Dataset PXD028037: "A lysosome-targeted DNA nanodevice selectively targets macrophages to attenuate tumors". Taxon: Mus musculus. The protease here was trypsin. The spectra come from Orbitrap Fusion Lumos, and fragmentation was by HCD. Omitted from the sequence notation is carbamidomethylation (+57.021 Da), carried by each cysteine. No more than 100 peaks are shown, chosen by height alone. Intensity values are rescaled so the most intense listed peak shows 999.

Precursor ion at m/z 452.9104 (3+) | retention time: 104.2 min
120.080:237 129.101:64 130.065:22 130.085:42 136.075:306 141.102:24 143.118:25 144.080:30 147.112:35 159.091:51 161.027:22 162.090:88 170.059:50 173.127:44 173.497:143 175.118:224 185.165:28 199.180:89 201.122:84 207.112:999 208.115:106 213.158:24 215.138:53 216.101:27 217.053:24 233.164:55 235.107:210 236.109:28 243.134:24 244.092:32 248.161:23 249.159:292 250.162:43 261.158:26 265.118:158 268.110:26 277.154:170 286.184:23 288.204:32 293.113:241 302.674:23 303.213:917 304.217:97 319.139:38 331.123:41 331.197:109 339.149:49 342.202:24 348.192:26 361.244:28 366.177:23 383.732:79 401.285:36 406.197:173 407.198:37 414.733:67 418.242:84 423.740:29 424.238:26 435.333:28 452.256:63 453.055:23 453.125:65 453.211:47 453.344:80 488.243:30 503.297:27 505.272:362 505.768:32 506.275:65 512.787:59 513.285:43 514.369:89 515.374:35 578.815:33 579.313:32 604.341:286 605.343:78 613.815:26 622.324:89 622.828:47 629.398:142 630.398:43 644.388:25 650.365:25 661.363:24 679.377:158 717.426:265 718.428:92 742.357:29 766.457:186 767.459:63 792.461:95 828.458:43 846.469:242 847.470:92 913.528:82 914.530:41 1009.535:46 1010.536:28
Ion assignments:
y1 +R	175.118
y2 +K	303.213
y3 +N[Deamidated]	418.242
y4 +S	505.272
y5 +V	604.341
y5++	302.674
y6 +I	717.426
y7 +E	846.469
y7++	423.740
y8 +Y	1009.535
b2 +SF	235.107
b3 +L	348.192
y2-NH3	286.184
y4-NH3	488.243
y7-H2O	828.458
y7-H2O++	414.733
a2	207.112
int(IV-CO)	185.165
int(IV)	213.158
int(EI-CO)	215.138
int(FL-CO)	233.164
int(EI)	243.134
int(LY-CO)	249.159
int(FL)	261.158
int(YE-CO)	265.118
int(LY)	277.154
int(YE)	293.113
int(EIV)	342.202
int(LYE)	406.197
imm(F)	120.080
imm(Y)	136.075
a2 iso1	208.115
b2 iso1	236.109
int(LY-CO) iso1	250.162
y2 iso1	304.217
int(LYE) iso1	407.198
y7++ iso1	424.238
y4 iso1	506.275
y5 iso1	605.343
y6 iso1	718.428
y7 iso1	847.470
y8 iso1	1010.536
Plausible peptides:
  SFLYEIVSN[Deamidated]KR: 0.99
PTMs: deamidation on N9
Formula: C62H97N15O19
Theoretical neutral mass: 1355.7085 Da
Mass error: +0.6 ppm
Explained intensity: 67%
Observed mass: 1355.709 Da
Stretches of unproven order: S1-F2